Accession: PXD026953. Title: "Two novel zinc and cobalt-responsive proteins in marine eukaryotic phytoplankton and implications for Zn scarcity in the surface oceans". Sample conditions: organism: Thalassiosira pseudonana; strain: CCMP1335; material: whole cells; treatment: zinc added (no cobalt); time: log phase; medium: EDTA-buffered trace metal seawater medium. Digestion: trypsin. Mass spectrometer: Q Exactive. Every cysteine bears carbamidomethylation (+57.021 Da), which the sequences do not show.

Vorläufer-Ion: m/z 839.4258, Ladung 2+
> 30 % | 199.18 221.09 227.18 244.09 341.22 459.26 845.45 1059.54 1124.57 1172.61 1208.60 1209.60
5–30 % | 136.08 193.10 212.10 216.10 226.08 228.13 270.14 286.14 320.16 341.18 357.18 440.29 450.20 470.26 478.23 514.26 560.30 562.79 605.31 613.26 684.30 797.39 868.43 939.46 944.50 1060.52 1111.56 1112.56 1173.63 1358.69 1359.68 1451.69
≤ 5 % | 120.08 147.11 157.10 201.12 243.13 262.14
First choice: IINEPTAAAIAYGMDK
Match probability: 50%
Lower-ranked matches: IINEPTAAALAYGMDK (prob. 50%)
Mass alone cannot separate the I and L versions.
Neutral mass: 1676.837 Da
Ion assignments under the best match: 1209.60 = y12 isotope, 1208.60 = y12, 341.22 = b3, 199.18 = a2, 227.18 = b2, 684.30 = y6, 450.20 = y4, 1451.69 = y14, 613.26 = y5, 470.26 = b4, 939.46 = y9, 136.08 = Imm-Y, 357.18 = int(INE), 868.43 = y8, 1112.56 = y11 isotope, 797.39 = y7, 1111.56 = y11, 341.18 = int(PTAA), 270.14 = int(PTA), 147.11 = y1, 262.14 = y2